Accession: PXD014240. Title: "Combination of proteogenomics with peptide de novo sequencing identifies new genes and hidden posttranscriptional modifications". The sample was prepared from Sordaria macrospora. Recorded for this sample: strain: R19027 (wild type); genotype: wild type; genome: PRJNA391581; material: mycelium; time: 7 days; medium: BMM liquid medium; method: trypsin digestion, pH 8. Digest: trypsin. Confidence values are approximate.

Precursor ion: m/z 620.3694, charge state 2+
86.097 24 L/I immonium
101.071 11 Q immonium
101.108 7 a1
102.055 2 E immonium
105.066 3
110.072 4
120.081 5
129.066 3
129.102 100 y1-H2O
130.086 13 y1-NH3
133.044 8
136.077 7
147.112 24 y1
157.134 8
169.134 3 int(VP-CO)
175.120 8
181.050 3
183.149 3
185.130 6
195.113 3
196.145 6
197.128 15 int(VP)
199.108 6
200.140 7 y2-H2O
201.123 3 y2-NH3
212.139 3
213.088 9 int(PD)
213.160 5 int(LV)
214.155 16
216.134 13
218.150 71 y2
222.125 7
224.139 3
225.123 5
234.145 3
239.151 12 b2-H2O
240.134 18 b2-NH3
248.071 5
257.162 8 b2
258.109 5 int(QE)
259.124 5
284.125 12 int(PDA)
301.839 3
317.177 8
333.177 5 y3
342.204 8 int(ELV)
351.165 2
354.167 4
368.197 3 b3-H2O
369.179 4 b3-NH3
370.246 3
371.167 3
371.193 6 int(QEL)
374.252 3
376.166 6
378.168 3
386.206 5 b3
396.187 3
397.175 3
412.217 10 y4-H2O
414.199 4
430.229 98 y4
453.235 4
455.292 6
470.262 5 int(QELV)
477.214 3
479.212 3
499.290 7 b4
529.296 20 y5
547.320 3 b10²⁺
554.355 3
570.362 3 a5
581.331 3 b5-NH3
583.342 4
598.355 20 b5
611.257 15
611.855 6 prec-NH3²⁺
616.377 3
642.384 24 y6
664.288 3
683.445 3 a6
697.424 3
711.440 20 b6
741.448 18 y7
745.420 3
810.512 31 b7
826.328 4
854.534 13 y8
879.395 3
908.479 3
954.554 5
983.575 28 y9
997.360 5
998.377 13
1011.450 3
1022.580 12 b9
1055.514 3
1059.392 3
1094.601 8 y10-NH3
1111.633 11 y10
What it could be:
#1 KQELVIVPDAK (confidence 99%)
Theoretical neutral mass: 1238.7234 Da
Error: +0.7 ppm
Share of listed intensity explained: 73%
Protein: Roadblock/LAMTOR2 domain-containing protein (SMACR_05249, A0A8S8ZRL5)
Residues: 190-200
Measured neutral mass: 1238.724 Da
Order not shown by the fragments: none